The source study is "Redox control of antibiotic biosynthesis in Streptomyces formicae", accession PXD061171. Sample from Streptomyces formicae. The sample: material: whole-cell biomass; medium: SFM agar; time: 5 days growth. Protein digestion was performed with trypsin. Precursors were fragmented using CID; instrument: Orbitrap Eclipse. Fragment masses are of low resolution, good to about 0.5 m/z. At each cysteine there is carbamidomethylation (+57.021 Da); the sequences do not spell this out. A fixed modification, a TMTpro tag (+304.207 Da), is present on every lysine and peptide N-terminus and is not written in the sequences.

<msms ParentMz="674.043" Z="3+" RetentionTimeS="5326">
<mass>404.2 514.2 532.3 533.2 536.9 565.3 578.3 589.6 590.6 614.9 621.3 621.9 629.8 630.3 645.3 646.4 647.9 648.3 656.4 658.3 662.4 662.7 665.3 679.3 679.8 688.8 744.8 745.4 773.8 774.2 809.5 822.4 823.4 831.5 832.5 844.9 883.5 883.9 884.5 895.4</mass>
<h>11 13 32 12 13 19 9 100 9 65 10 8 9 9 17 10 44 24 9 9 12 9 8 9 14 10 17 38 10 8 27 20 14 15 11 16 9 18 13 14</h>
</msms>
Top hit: VAEAGVWGTTVLGAATGR
Confidence in the match: 90%
Chemical formula: C83[13C]7H147N23[15N]2O27; Calculated mass: 2019.1074 Da; Intensity explained: 14%; Organism: Streptomyces formicae; Observed mass: 2019.107 Da; Residues the ladder does not order: V1-V6, W7-V11, G13-R18
Peak identities:
y6 532.3
y7 645.3
b6 831.5
y6-H2O 514.2
y6 isotope 533.2
y4 or b1 404.2